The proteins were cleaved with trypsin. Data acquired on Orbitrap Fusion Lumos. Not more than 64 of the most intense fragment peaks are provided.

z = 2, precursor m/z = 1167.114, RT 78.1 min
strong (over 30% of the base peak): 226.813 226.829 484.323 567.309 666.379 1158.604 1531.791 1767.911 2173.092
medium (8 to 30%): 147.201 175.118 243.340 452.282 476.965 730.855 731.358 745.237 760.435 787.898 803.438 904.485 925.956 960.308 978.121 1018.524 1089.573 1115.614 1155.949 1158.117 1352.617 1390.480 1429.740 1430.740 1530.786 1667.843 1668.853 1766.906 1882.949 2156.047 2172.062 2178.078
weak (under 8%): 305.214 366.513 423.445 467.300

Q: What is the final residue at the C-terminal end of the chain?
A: R (arginine).

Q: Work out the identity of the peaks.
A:
y_1	175.118
y_4	484.323
y_6	760.435
y_9	1115.614
y_12	1429.740
y_13	1530.786
y_14	1667.843
y_15	1766.906
b_1	452.282
b_2	567.309
b_3	666.379
b_4	803.438
b_5	904.485
b_6	1018.524
b_7	1089.573
b_10++	730.855
y_4-NH3	467.300
p-H2O++	1158.117
p-NH3++	1158.604
intact tag	305.214
b_10++ M+1	731.358
y_12 M+1	1430.740
y_13 M+1	1531.791
y_14 M+1	1668.853

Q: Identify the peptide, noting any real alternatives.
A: [TMTpro]-FDVHTNAEQNLFEPIVR
Certainty: 99%

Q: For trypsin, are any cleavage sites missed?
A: None.

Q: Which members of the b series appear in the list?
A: b1, b2, b3, b4, b5, b6, b7 and b10.